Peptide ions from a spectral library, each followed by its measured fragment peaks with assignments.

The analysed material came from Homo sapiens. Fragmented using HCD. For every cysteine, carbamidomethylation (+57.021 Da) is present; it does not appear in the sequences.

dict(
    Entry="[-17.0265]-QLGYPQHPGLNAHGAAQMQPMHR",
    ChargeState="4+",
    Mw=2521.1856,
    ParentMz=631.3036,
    ms2=[
    (110.071, 17, "Imm-H"),
    (115.087, 3),
    (136.076, 70, "Imm-Y"),
    (175.119, 11, "y1"),
    (193.097, 18),
    (197.128, 6, "a2"),
    (225.123, 7, "b2"),
    (226.118, 15, "internal PQ"),
    (270.639, 12, "y4++"),
    (288.203, 5),
    (312.177, 5, "y2"),
    (363.177, 16, "internal PQH"),
    (417.212, 21, "a4"),
    (443.217, 6, "y3"),
    (445.207, 6, "b4"),
    (505.248, 3),
    (520.254, 3),
    (520.504, 4),
    (523.244, 4, "y4-NH3"),
    (540.271, 100, "y4"),
    (572.613, 4, "y16+++"),
    (576.287, 6),
    (584.801, 4),
    (590.305, 4, "internal PGLNAH"),
    (612.624, 3),
    (618.298, 7, "y17+++"),
    (626.320, 6),
    (640.317, 21),
    (651.305, 5, "y5-NH3"),
    (655.311, 3),
    (664.313, 3),
    (668.328, 11, "y5"),
    (681.987, 3),
    (687.659, 7),
    (693.334, 19, "y19+++"),
    (693.669, 36, "y19+++ isotope"),
    (704.371, 5),
    (705.836, 5),
    (714.349, 6),
    (727.348, 4, "b14++"),
    (762.865, 5, "b15++"),
    (763.371, 6, "b15++ isotope"),
    (769.868, 5),
    (770.368, 6),
    (781.367, 3),
    (782.353, 4),
    (798.388, 10, "b16++"),
    (799.376, 10, "y6"),
    (806.904, 4),
    (807.390, 10),
    (809.883, 4, "y15++"),
    (848.420, 4),
    (849.905, 7, "y16-NH3++"),
    (858.414, 27, "y16++"),
    (862.417, 32, "b17++"),
    (862.918, 37, "b17++ isotope"),
    (917.458, 5),
    (917.938, 3),
    (918.446, 6),
    (918.931, 3, "b18-H2O++"),
    (926.942, 6, "y17++"),
    (927.440, 12, "y17++ isotope"),
    (998.463, 3, "y8"),
    (1126.524, 6, "y10")
]
)
Confidence: 0.99